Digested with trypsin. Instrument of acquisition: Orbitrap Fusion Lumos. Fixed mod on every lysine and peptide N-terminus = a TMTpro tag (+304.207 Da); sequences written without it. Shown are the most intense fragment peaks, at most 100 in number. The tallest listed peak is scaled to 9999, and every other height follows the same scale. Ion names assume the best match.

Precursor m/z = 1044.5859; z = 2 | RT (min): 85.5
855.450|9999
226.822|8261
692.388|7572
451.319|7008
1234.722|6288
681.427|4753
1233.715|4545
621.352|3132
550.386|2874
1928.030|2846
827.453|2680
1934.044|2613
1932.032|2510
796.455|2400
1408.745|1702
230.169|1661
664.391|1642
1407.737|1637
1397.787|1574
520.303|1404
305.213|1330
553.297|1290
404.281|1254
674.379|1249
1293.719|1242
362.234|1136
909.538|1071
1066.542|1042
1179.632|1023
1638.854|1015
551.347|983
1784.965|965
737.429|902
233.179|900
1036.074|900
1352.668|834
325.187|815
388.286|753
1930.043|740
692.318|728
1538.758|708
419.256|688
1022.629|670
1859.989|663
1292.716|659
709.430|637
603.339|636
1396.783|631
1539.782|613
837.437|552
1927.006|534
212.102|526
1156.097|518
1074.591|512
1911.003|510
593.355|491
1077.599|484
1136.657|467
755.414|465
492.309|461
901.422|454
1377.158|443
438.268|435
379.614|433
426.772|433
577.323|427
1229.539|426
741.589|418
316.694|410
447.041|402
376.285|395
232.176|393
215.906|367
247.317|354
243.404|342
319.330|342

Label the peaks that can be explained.
451.319 y1
550.386 y2
681.427 y3
796.455 y4
909.538 y5
1022.629 y6
1136.657 y7
1233.715 y8
1396.783 y9
362.234 b1
419.256 b2
520.303 b3
621.352 b4
692.388 b5
855.450 b6
1066.542 b8
1179.632 b9
1292.716 b10
1407.737 b11
603.339 b4-H2O
674.379 b5-H2O
837.437 b6-H2O
492.309 a3
593.355 a4
664.391 a5
827.453 a6
1036.074 parent-NH3²⁺
212.102 int(PN)
325.187 int(PNL)
438.268 int(PNLL)
553.297 int(PNLLD)
305.213 intact tag
1234.722 y8 M+1
1408.745 b11 M+1

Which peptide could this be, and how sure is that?
GGTTAYPNLLDMVK (99%)

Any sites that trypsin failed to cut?
Missed sites: 0.